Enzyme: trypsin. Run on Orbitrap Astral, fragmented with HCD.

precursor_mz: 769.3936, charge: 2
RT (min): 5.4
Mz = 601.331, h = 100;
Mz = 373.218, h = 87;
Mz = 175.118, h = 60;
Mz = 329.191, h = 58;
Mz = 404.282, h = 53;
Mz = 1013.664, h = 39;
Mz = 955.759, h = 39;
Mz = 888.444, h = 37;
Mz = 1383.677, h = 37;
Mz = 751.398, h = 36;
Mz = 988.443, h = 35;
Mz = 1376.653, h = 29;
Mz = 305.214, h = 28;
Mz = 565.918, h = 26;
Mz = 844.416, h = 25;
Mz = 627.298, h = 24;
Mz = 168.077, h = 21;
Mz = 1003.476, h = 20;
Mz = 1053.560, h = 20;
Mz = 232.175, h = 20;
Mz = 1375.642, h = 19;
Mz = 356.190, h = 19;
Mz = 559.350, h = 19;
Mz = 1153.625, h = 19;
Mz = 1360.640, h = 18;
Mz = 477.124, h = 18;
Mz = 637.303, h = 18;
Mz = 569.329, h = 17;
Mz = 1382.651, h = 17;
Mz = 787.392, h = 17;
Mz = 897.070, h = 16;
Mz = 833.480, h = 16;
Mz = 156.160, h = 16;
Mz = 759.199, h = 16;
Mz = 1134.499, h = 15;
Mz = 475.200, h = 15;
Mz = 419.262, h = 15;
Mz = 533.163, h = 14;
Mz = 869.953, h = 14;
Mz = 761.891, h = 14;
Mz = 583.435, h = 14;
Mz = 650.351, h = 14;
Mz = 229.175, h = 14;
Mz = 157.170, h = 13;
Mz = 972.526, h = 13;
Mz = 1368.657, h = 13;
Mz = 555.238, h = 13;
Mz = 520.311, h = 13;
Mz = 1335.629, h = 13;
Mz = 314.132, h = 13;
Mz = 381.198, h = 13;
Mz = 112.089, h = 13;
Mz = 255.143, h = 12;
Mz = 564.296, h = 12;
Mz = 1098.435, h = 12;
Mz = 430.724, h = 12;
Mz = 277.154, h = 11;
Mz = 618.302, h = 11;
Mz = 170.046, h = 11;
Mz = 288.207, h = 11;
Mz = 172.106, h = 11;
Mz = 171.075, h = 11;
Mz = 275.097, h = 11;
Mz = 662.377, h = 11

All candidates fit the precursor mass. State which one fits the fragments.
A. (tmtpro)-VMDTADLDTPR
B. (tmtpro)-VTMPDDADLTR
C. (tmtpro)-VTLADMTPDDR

A
Match counts for b and y ions: 10 for A, 3 for B and 3 for C.

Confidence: secure
What each peak is: 175.118 y1, 255.143 y2-NH3, 305.214 whole tag, 356.190 y3-NH3, 373.218 y3, 404.282 b1, 601.331 y5, 650.351 b3, 751.398 b4, 787.392 y7, 888.444 y8, 1003.476 y9, 1134.499 y10